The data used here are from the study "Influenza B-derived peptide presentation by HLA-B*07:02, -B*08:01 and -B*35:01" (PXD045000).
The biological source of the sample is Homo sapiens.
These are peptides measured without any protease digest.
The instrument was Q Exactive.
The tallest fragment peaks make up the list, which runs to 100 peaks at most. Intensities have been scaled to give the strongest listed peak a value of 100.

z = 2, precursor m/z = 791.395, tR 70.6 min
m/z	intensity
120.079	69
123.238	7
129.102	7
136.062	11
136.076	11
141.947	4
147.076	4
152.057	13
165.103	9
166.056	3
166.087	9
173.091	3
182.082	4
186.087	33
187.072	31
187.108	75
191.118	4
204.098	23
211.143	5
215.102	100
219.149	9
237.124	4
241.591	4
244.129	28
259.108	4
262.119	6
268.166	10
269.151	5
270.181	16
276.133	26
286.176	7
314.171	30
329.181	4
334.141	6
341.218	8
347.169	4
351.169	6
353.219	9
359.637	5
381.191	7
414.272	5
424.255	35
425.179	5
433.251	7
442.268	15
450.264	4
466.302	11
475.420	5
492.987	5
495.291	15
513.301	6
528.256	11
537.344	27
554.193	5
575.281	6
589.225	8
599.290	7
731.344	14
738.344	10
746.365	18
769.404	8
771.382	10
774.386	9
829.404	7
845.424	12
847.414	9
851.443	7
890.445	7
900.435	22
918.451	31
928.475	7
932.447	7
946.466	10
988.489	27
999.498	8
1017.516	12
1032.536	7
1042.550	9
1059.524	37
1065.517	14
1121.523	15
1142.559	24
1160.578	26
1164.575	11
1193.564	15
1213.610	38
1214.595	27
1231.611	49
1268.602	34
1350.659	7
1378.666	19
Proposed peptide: DVVFNYLHATAFQG (prob. 99%)
Mods: none
Molecular formula: C74H104N18O21
Calculated mass: 1580.7623 Da
Share of listed intensity explained: 59%
Cleavages seen: 11 of 13
Protein: Cytochrome b-c1 complex subunit 1, mitochondrial (UQCRC1, P31930)
Position in protein: 181-194
Peak annotations:
imm(F) 120.079
imm(Y) 136.076
int(AT) 173.091
y2-H2O 186.087
y2-NH3 187.072
a2 187.108
y2 204.098
b2 215.102
int(ATA) 244.129
int(FN) 262.119
int(FQ) 276.133
a3 286.176
b3 314.171
y3-NH3 334.141
int(AFQ) 347.169
y3 351.169
int(HATA) 381.191
int(FNY) 425.179
int(NYLH) 528.256
b5 575.281
y7 731.344
b6 738.344
b8 988.489
b9 1059.524
y10 1121.523
b10-H2O 1142.559
b10 1160.578
b11-H2O 1213.610
b11-NH3 1214.595
b11 1231.611
y11 1268.602
y12-NH3 1350.659
b12 1378.666